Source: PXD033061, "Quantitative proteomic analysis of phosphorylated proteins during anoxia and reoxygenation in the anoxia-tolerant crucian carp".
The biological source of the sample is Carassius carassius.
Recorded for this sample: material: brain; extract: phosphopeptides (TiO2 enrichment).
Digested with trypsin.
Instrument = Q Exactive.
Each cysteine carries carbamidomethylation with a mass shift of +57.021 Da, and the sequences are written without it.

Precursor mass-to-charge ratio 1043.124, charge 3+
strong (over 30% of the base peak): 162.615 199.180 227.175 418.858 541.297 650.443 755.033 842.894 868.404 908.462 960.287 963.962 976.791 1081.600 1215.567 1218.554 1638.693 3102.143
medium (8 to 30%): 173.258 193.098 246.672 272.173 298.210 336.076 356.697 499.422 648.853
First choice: IIAEPS[Phospho]EDS[Phospho]VELDSADSQPHVQLFANR
Confidence: 55%
Peak labels:
199.18,a2
227.18,b2
298.21,b3
541.30,y9++
648.85,y11++
842.89,y15++
963.96,y17++
1081.60,y9